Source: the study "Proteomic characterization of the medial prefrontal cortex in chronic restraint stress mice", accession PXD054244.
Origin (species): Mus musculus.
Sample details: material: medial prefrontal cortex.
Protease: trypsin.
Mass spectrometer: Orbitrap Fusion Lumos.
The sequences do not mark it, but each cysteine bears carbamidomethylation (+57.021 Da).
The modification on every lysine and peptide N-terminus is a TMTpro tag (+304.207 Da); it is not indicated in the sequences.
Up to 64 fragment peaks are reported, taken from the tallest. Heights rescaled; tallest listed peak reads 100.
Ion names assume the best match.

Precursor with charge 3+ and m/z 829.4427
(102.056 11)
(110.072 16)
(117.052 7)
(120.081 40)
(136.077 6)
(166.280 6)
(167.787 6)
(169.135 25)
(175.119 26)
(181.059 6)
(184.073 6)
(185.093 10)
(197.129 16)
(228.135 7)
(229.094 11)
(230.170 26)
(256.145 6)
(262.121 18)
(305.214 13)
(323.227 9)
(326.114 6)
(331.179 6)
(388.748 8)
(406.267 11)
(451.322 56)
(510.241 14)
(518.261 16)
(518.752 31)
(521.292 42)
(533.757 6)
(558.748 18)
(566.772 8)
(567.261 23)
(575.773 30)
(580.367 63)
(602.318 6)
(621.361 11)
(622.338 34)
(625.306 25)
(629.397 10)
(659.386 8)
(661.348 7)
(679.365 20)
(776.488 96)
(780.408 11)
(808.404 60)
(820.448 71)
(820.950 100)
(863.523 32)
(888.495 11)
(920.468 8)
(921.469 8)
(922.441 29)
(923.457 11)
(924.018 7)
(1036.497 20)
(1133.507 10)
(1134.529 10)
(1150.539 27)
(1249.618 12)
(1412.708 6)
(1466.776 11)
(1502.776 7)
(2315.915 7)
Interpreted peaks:
y1: 451.322
y2: 580.367
y4: 776.488
y4 2+: 388.748
y5: 863.523
b1: 406.267
b2: 521.292
b3: 622.338
b4: 679.365
b5: 808.404
b6: 922.441
b7: 1036.497
b8: 1150.539
b9: 1249.618
b4-H2O: 661.348
b8-NH3: 1133.507
a5: 780.408
int PV-CO: 169.135
int SP: 185.093
int PV: 197.129
int NL: 228.135
int NN: 229.094
int FN: 262.121
imm E: 102.056
imm F: 120.081
cleaved tag: 305.214
Suggested sequence: TDTGENNNVFNLSPVEK
Confidence: confident, 99%
Modifications: only the fixed ones; Theoretical neutral mass: 2485.2946 Da; Explained intensity: 54%; Cleavages seen: 13 of 16; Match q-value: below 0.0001; Precursor neutral mass: 2485.306 Da; Residues the ladder does not order: F10-L12, P14-V15